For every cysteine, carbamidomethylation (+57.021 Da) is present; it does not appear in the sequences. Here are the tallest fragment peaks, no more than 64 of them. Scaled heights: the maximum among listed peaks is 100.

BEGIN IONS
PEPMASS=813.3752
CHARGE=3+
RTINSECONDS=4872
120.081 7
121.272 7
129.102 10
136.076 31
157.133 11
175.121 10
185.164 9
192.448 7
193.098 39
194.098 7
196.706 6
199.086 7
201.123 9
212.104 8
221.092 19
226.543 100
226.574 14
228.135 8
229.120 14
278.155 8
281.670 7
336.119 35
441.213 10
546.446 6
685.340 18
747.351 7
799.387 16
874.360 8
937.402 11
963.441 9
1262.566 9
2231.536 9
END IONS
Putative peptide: GYDIVQDEAGKNWYNPFYMK
Confidence: high
Competing matches: none close
Modified residues: none; Formula: C113H156N26O33S; Precursor mass error: -0.5 ppm; Intensity explained: 53%; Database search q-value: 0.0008; From protein: NAD-binding protein (FOMPIDRAFT_148670, S8FSR0); Protein positions: 318-337
Marked peaks: 278.155 y2 | 441.213 y3 | 685.340 y5 | 799.387 y6 | 1262.566 y9 | 221.092 b2 | 336.119 b3 | 129.102 y1-H2O | 937.402 y15-NH3²⁺ | 193.098 a2 | 201.123 DI-CO internal | 212.104 NP internal | 228.135 VQ internal | 229.120 DI internal | 120.081 imm F | 136.076 imm Y

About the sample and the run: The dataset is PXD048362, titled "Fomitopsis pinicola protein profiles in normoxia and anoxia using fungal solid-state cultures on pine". The material is from Fomitopsis pinicola. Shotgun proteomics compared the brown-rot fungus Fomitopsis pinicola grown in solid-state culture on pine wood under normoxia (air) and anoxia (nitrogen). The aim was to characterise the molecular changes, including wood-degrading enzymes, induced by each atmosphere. Cleaved with trypsin. The data come from Orbitrap Exploris 480.